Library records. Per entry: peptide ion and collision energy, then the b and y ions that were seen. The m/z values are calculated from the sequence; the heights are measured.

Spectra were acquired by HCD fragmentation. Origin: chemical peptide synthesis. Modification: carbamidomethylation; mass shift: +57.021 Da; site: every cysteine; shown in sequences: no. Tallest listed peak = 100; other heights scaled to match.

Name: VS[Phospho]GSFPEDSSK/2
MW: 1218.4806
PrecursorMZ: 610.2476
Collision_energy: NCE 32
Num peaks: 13
147.113 9 y1
234.145 4 y2
267.074 4 b2
321.177 10 y3
331.653 6 y6^2+
405.187 3 y7^2+
436.204 11 y4
565.246 5 y5
662.299 100 y6
809.368 16 y7
896.400 6 y8
953.421 14 y9
1120.419 3 y10

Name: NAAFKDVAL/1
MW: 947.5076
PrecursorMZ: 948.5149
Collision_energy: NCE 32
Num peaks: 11
186.087 66 b2
203.139 3 y2
257.124 100 b3
404.193 24 b4
532.288 7 b5
545.329 27 y5
647.315 86 b6
692.398 11 y6
746.383 40 b7
763.435 4 y7
817.420 11 b8

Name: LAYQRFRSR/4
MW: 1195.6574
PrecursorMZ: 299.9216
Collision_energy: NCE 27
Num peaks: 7
175.119 2 y1
262.151 1 y2
283.164 2 y4^2+
338.186 15 y7^3+
361.865 100 y8^3+
425.244 2 y6^2+
506.775 2 y7^2+

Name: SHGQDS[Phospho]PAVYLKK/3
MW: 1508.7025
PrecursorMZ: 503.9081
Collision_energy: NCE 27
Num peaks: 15
147.113 38 y1
225.098 47 b2
275.208 22 y2
276.181 12 y4^2+
325.715 10 y5^2+
388.292 15 y3
409.760 33 y7^2+
430.650 6 b8^2+
525.205 8 b5
551.355 100 y4
643.313 18 y11^2+
650.424 70 y5
721.461 39 y6
818.513 8 y7
860.293 14 b8

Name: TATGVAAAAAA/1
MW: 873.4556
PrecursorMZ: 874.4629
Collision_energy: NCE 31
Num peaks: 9
173.092 20 b2
331.161 27 b4
430.230 46 b5
445.241 18 y6
501.267 57 b6
572.304 75 b7
643.341 100 b8
714.378 68 b9
785.415 18 b10

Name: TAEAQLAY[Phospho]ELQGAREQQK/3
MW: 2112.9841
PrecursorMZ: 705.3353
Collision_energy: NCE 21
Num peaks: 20
147.113 6 y1
173.092 38 b2
302.135 27 b3
373.172 18 b4
408.720 8 y7^2+
472.749 1 y8^2+
501.230 14 b5
529.291 3 y9^2+
593.812 5 y10^2+
614.314 14 b6
685.352 5 b7
715.327 40 y11^2+
750.846 98 y12^2+
807.388 100 y13^2+
816.432 2 y7
871.417 51 y14^2+
906.936 93 y15^2+
920.417 1 b16^2+
971.457 98 y16^2+
1006.975 5 y17^2+

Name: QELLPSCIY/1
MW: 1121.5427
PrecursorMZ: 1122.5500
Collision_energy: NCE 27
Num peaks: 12
258.108 8 b2
371.193 25 b3
455.196 6 y3
484.277 11 b4
542.228 2 y4
581.329 1 b5
639.281 100 y5
668.361 1 b6
752.365 13 y6
828.392 6 b7
865.449 1 y7
941.476 4 b8

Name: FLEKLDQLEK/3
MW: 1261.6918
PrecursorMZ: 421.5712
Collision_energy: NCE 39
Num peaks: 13
147.113 100 y1
259.153 11 y4^2+
261.160 15 b2
276.155 65 y2
389.239 51 y3
437.256 14 y7^2+
517.298 42 y4
518.297 15 b4
632.325 78 y5
745.409 100 y6
746.408 34 b6
873.504 34 y7
1002.547 12 y8

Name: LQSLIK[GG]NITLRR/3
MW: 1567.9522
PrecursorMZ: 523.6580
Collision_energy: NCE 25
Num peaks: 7
242.150 13 b2
329.182 1 b3
507.812 2 y7^2+
564.354 6 y8^2+
620.896 8 y9^2+
664.412 100 y10^2+
728.441 16 y11^2+

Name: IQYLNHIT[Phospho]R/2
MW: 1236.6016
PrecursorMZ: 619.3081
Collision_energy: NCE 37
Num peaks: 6
175.119 25 y1
242.150 100 b2
405.213 32 b3
769.399 8 b6
882.483 7 b7
996.466 9 y7

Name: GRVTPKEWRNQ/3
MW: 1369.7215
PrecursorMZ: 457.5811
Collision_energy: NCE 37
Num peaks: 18
147.076 15 y1
207.627 8 b4^2+
214.130 20 b2
256.153 3 b5^2+
261.119 2 y2
313.198 12 b3
384.722 13 b7^2+
414.246 100 b4
417.220 14 y3
430.722 1 y6^2+
479.249 4 y7^2+
511.299 2 b5
603.300 75 y4
639.394 15 b6
732.342 75 y5
768.436 4 b7
860.437 15 y6
957.490 3 y7

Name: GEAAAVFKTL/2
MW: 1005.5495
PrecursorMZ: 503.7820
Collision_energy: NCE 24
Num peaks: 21
132.102 18 y1
187.071 89 b2
233.150 39 y2
258.108 100 b3
329.146 49 b4
339.713 5 y6^2+
361.245 28 y3
375.231 11 y7^2+
387.711 3 b8^2+
400.183 37 b5
410.750 16 y8^2+
438.235 4 b9^2+
499.251 27 b6
508.313 57 y4
607.381 49 y5
646.320 10 b7
678.419 65 y6
749.456 32 y7
774.414 4 b8
820.493 31 y8
875.462 14 b9